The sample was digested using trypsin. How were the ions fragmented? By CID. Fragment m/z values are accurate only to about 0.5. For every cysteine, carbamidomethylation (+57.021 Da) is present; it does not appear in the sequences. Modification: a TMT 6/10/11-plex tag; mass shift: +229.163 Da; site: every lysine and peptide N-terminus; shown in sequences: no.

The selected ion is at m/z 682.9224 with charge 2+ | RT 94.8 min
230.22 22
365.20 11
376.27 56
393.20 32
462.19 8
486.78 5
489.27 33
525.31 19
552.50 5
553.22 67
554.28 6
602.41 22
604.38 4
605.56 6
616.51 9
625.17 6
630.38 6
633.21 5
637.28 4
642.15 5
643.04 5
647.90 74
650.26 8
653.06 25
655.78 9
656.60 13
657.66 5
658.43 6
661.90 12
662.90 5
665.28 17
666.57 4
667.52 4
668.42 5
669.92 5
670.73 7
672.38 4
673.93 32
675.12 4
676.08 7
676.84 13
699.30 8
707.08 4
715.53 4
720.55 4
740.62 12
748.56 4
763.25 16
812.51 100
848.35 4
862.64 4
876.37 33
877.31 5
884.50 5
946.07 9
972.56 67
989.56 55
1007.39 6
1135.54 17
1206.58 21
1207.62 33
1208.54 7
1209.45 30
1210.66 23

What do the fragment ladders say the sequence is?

Since the precursor at m/z 682.9224 has charge 2+, its neutral mass is 1363.830 Da.

y ladder from the C-terminus, baseline water + proton = 19.018:
y1 376.27: +357.25 = K(+229.16)
y2 489.27: +113.00 = L/I
y3 602.41: +113.14 = L/I
y4 715.53: +113.12 = L/I
y5 812.51: +96.98 = P
y6 972.56: +160.05 = C(+57.02)
MH+ minus the last y ion: 392.28 = Y with the terminal +229.16

b series, read from the N-terminus, starting from a proton (1.007):
b1 393.20: +392.19 = Y with the terminal +229.16
b2 553.22: +160.02 = C(+57.02)
b3 650.26: +97.04 = P
b4 763.25: +112.99 = L/I
b5 876.37: +113.12 = L/I
b6 989.56: +113.19 = L/I
How far from the last b ion to MH+ minus water? 357.27 = K(+229.16)

YCPLLIK matches; calculated mass 1363.830 Da. Note that the steps do not separate L from I.

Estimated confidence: secure
Marked peaks:
mz,ion
376.27,y(1)+
489.27,y(2)+
602.41,y(3)+
715.53,y(4)+
812.51,y(5)+
972.56,y(6)+
486.78,y(6)++
393.20,b(1)+
553.22,b(2)+
650.26,b(3)+
763.25,b(4)+
876.37,b(5)+
989.56,b(6)+
633.21,b(3)-NH3+
365.20,a(1)+
525.31,a(2)+
673.93,parent-H2O++
554.28,b(2)+ isotope
877.31,b(5)+ isotope